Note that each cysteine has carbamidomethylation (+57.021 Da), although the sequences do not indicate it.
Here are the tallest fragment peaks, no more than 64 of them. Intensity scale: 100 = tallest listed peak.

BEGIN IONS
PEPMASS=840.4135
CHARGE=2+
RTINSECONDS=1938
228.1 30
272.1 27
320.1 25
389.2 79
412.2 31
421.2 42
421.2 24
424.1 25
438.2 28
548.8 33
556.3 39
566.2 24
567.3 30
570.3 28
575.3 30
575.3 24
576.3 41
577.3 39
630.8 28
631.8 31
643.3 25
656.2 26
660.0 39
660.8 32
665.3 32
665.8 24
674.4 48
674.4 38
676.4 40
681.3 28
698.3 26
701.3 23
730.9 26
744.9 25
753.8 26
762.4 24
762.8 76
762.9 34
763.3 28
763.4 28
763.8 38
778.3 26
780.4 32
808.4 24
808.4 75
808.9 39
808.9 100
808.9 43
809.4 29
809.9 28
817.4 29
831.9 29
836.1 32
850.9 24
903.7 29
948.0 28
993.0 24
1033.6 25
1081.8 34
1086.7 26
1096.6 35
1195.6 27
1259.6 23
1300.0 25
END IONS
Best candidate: GVYTYM[+15.9949]QFVWNKK, 0.99
Modifications: oxidation on M6
Chemical formula: C80H114N18O20S
Precursor mass error: -3.2 ppm
Intensity explained: 25%
Bond coverage: 7 of 12
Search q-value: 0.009
Observed mass: 1678.812 Da
Order not fixed by the main ion series: G1-V2, M6-F8, N11-K13
Fragment assignments: y3 389.2; y11 2+ 762.8; y5 674.4; b4 421.2; a5 556.3; y8 1096.6; y8 2+ 548.8; y4 575.3; b5-NH3 567.3; y9 2+ 630.8; y10 2+ 681.3; b3 320.1; b5-H2O 566.2; y9 1259.6

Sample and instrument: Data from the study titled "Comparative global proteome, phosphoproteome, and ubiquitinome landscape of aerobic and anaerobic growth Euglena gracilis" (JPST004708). The sample was prepared from Euglena gracilis. The sample: strain: NIES-48; material: cells; treatment: anaerobic (sealed, dark, no shaking, 2 days); medium: nitrogen-free modified Cramer-Myers medium pH 3.5; extract: K-epsilon-GG ubiquitin remnant peptide enrichment; method: timsTOF HT, 60 min gradient, DDA. Proteins were digested with trypsin. Fragment m/z values are accurate only to about 0.5.